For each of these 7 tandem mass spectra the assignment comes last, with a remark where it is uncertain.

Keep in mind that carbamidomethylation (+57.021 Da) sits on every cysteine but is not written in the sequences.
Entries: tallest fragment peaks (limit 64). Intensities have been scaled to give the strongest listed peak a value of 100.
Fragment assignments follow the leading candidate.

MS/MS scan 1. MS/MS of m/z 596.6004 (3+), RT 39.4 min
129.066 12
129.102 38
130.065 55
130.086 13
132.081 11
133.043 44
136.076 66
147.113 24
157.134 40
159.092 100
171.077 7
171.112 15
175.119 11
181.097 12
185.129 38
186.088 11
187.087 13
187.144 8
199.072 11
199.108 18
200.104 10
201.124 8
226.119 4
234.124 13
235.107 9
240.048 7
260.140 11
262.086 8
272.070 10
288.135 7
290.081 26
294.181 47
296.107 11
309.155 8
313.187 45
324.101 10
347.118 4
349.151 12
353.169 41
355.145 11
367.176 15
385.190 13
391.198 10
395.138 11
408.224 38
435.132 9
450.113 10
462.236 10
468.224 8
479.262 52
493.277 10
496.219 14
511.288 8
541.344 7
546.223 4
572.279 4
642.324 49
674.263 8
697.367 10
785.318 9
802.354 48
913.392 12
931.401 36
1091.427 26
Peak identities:
147.113,y(1)+ +K
294.181,y(2)+ +F
408.224,y(3)+ +N
479.262,y(4)+ +A
642.324,y(5)+ +Y
802.354,y(6)+ +C
931.401,y(7)+ +E
1091.427,y(8)+ +C
546.223,y(8)++
185.129,b(2)+ +LA
313.187,b(3)+ +Q
511.288,b(5)+ +PT
697.367,b(6)+ +W
129.102,y(1)-H2O+
130.086,y(1)-NH3+
391.198,y(3)-NH3+
462.236,y(4)-NH3+
913.392,y(7)-H2O+
493.277,b(5)-H2O+
157.134,a(2)+
171.112,int. PT-CO
181.097,int. PT-H2O
186.088,int. AN
199.108,int. PT
200.104,int. AQ
226.119,int. QP
235.107,int. YA
260.140,int. TW-CO
262.086,int. CE-CO
272.070,int. CE-H2O
288.135,int. TW
290.081,int. CE
296.107,int. CY-CO
324.101,int. CY
347.118,int. WC
349.151,int. YAN
367.176,int. PTW-H2O
385.190,int. PTW
395.138,int. CYA
450.113,int. CEC
496.219,int. YANF
674.263,int. PTWCE
133.043,imm C(cam)
136.076,imm Y
159.092,imm W
Likeliest peptide: LAQPTWCECYANFK
Match probability: 99%
Formula: C80H114N20O23S2
Monoisotopic mass: 1786.7807 Da
Cleavages seen: 11 of 13

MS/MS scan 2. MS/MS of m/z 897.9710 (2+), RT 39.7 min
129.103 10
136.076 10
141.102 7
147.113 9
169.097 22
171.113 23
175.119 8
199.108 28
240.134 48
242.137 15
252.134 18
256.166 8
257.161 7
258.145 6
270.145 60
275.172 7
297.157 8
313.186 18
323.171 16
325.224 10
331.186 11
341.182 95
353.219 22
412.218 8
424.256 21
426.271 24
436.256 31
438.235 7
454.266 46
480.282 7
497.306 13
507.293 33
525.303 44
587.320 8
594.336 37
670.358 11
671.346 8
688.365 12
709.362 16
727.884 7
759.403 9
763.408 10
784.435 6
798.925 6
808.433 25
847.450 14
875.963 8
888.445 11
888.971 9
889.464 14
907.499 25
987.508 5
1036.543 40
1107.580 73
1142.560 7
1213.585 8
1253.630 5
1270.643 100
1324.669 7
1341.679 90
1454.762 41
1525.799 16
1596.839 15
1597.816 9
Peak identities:
147.113,y(1)+ +K
275.172,y(2)+ +Q
438.235,y(3)+ +Y
594.336,y(4)+ +R
709.362,y(5)+ +D
808.433,y(6)+ +V
907.499,y(7)+ +V
1036.543,y(8)+ +E
1107.580,y(9)+ +A
1270.643,y(10)+ +Y
1341.679,y(11)+ +A
671.346,y(11)++
1454.762,y(12)+ +L
727.884,y(12)++
1525.799,y(13)+ +A
763.408,y(13)++
1596.839,y(14)+ +A
798.925,y(14)++
847.450,y(15)++ +P
199.108,b(2)+ +TP
270.145,b(3)+ +A
341.182,b(4)+ +A
454.266,b(5)+ +L
525.303,b(6)+ +A
688.365,b(7)+ +Y
759.403,b(8)+ +A
888.445,b(9)+ +E
987.508,b(10)+ +V
129.103,y(1)-H2O+
257.161,y(2)-H2O+
258.145,y(2)-NH3+
252.134,b(3)-H2O+
323.171,b(4)-H2O+
436.256,b(5)-H2O+
507.293,b(6)-H2O+
670.358,b(7)-H2O+
171.113,a(2)+
313.186,a(4)+
426.271,a(5)+
497.306,a(6)+
888.971,precursor-H2O++
889.464,precursor-NH3++
141.102,int. PA-CO
169.097,int. PA
240.134,int. PAA
256.166,int. AAL
353.219,int. PAAL
424.256,int. PAALA
587.320,int. PAALAY
136.076,imm Y
Likeliest peptide: TPAALAYAEVVDRYQK
Match probability: 99%
Formula: C81H127N21O25
Monoisotopic mass: 1793.9312 Da
Cleavages seen: 15 of 15

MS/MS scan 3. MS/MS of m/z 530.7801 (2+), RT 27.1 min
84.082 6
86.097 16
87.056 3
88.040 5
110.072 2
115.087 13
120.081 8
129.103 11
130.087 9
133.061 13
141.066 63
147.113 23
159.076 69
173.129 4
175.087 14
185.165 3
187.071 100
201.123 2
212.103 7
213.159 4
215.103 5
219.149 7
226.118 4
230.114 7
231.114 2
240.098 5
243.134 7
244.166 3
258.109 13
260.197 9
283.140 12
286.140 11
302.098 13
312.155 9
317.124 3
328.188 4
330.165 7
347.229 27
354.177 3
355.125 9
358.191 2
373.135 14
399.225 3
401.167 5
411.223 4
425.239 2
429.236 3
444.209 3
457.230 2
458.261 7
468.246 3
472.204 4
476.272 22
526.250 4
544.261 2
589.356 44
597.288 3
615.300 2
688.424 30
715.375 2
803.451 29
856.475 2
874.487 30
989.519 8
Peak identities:
147.113,y(1)+ +K
260.197,y(2)+ +I
347.229,y(3)+ +S
476.272,y(4)+ +E
589.356,y(5)+ +I
688.424,y(6)+ +V
803.451,y(7)+ +D
874.487,y(8)+ +A
989.519,y(9)+ +D
187.071,b(2)+ +AD
258.109,b(3)+ +A
373.135,b(4)+ +D
472.204,b(5)+ +V
129.103,y(1)-H2O+
130.087,y(1)-NH3+
458.261,y(4)-H2O+
856.475,y(8)-H2O+
429.236,y(8)-NH3++
240.098,b(3)-H2O+
355.125,b(4)-H2O+
159.076,a(2)+
230.114,a(3)+
444.209,a(5)+
173.129,int. SI-CO
185.165,int. VI-CO
201.123,int. SI
213.159,int. VI
215.103,int. DV
243.134,int. IE
286.140,int. ADV
302.098,int. DAD
312.155,int. IES-H2O
328.188,int. DVI
330.165,int. IES
399.225,int. ADVI
401.167,int. DADV
457.230,int. DVIE
84.082,imm K-NH3
86.097,imm L/I
88.040,imm D
Likeliest peptide: ADADVIESIK
Match probability: 50%
Other contenders: ADADVLESIK 50%

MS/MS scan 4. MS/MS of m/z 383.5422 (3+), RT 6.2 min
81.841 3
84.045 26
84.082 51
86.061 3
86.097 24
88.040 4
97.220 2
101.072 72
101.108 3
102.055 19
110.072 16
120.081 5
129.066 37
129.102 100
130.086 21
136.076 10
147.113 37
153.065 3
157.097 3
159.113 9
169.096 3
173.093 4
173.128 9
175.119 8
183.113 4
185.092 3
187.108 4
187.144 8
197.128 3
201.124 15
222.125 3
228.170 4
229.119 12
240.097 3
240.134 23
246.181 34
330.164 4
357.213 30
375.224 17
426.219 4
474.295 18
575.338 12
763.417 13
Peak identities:
147.113,y(1)+ +K
246.181,y(2)+ +V
375.224,y(3)+ +E
474.295,y(4)+ +V
575.338,y(5)+ +T
763.417,y(7)+ +ST
129.066,b(2)+ +GA
129.102,y(1)-H2O+
130.086,y(1)-NH3+
228.170,y(2)-H2O+
357.213,y(3)-H2O+
240.097,b(3)-H2O+
185.092,b(4)-NH3++
101.072,a(2)+
173.128,int. TV-CO
183.113,int. TV-H2O
201.124,int. TV
229.119,int. VE
330.164,int. TVE
84.045,imm E-H2O
84.082,imm K-NH3
101.108,imm K
102.055,imm E
Likeliest peptide: GAEKSTTVEVK
Match probability: 99%
Formula: C48H85N13O19
Monoisotopic mass: 1147.6085 Da
Cleavages seen: 7 of 10

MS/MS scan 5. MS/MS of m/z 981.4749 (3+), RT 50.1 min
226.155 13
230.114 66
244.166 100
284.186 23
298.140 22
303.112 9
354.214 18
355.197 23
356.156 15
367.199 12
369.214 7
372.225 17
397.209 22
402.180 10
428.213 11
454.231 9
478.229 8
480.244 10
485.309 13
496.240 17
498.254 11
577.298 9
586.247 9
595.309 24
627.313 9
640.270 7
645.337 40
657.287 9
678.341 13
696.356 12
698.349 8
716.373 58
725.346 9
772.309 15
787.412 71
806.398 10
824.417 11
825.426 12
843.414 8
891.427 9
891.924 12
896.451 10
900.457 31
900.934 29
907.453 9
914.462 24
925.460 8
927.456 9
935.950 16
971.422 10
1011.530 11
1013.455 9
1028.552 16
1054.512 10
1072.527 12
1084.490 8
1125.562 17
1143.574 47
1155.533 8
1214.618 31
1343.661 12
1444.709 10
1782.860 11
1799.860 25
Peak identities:
244.166,y(2)+ +PK
372.225,y(3)+ +Q
485.309,y(4)+ +L
645.337,y(5)+ +C
716.373,y(6)+ +A
787.412,y(7)+ +A
1028.552,y(9)+ +QL
1214.618,y(11)+ +AD
1343.661,y(12)+ +E
1444.709,y(13)+ +T
935.950,y(18)++
230.114,b(2)+ +TQ
428.213,b(4)+ +PT
725.346,b(7)+ +PAE
824.417,b(8)+ +V
925.460,b(9)+ +T
1072.527,b(10)+ +F
1143.574,b(11)+ +A
1799.860,b(18)+
226.155,y(2)-H2O+
354.214,y(3)-H2O+
355.197,y(3)-NH3+
1011.530,y(9)-NH3+
891.427,y(17)-H2O++
891.924,y(17)-NH3++
806.398,b(8)-H2O+
907.453,b(9)-H2O+
1054.512,b(10)-H2O+
1125.562,b(11)-H2O+
298.140,int. PAE
303.112,int. AAC
356.156,int. PSGN
367.199,int. PTPA
397.209,int. PAEV
402.180,int. CLQ
496.240,int. PTPAE
498.254,int. PAEVT
586.247,int. PSGNTE
595.309,int. PTPAEV
Likeliest peptide: TQPTPAEVTFAPSGNTEADQLAACLQPK
Match probability: 99%
Formula: C126H200N34O45S
Monoisotopic mass: 2941.4128 Da
Cleavages seen: 18 of 27

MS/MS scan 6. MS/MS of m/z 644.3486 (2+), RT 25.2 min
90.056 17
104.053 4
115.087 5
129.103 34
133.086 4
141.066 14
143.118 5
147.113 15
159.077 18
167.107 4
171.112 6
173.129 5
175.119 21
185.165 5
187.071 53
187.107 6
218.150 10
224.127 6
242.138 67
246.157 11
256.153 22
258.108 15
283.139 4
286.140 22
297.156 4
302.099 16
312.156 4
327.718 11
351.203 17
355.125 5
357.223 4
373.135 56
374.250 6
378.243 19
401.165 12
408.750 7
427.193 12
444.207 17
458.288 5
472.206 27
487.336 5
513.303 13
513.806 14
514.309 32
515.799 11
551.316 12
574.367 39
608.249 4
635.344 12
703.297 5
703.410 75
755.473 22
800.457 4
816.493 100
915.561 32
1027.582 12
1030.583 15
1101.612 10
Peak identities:
175.119,y(1)+ +R
246.157,y(2)+ +A
374.250,y(3)+ +K
487.336,y(4)+ +I
574.367,y(5)+ +S
703.410,y(6)+ +E
816.493,y(7)+ +I
408.750,y(7)++
915.561,y(8)+ +V
458.288,y(8)++
1030.583,y(9)+ +D
515.799,y(9)++
551.316,y(10)++ +A
187.071,b(2)+ +AD
258.108,b(3)+ +A
373.135,b(4)+ +D
472.206,b(5)+ +V
357.223,y(3)-NH3+
355.125,b(4)-H2O+
159.077,a(2)+
444.207,a(5)+
635.344,precursor-H2O++
286.140,int. ADV
302.099,int. DAD
401.165,int. DADV
Likeliest peptide: ADADVIESIKAR
Match probability: 50%
Other contenders: ADADVLESIKAR 50%

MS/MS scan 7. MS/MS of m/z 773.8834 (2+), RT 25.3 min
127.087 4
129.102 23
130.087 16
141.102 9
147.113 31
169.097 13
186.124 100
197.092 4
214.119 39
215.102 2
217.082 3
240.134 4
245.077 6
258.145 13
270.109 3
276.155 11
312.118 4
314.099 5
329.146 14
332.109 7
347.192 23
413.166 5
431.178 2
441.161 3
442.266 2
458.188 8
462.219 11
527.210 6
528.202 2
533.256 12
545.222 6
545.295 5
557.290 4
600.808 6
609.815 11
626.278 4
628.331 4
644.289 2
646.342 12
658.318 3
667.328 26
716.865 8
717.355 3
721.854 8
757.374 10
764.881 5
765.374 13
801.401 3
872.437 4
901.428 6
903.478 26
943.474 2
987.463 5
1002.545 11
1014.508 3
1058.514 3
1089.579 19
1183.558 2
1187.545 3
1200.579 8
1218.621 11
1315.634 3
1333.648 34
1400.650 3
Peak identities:
147.113,y(1)+ +K
276.155,y(2)+ +E
347.192,y(3)+ +A
462.219,y(4)+ +D
533.256,y(5)+ +A
646.342,y(6)+ +L
903.478,y(8)+ +KE
1002.545,y(9)+ +V
1089.579,y(10)+ +S
545.295,y(10)++
1218.621,y(11)+ +E
609.815,y(11)++
1333.648,y(12)+ +D
667.328,y(12)++
716.865,y(13)++ +V
214.119,b(2)+ +NV
329.146,b(3)+ +D
458.188,b(4)+ +E
545.222,b(5)+ +S
644.289,b(6)+ +V
901.428,b(8)+ +KE
1014.508,b(9)+ +L
1200.579,b(11)+ +AD
1400.650,b(13)+ +AE
129.102,y(1)-H2O+
130.087,y(1)-NH3+
258.145,y(2)-H2O+
628.331,y(6)-H2O+
757.374,y(7)-H2O+
600.808,y(11)-H2O++
1315.634,y(12)-H2O+
658.318,y(12)-H2O++
197.092,b(2)-NH3+
312.118,b(3)-NH3+
441.161,b(4)-NH3+
527.210,b(5)-H2O+
626.278,b(6)-H2O+
1183.558,b(11)-NH3+
186.124,a(2)+
764.881,precursor-H2O++
765.374,precursor-NH3++
215.102,int. VD
217.082,int. ES
245.077,int. DE
314.099,int. DES-H2O
332.109,int. DES
431.178,int. VDES
442.266,int. KELA
Likeliest peptide: NVDESVKELADAEK
Match probability: 99%
Formula: C64H107N17O27
Monoisotopic mass: 1545.7522 Da
Cleavages seen: 12 of 13

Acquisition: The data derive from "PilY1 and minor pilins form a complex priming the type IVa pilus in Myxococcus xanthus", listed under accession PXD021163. The sample was obtained from Myxococcus xanthus DK 1622. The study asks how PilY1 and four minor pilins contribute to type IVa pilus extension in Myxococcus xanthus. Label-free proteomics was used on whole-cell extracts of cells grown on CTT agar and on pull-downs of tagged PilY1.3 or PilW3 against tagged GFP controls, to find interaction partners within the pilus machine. Protein cleavage by trypsin. Tandem mass spectra were obtained on Q Exactive.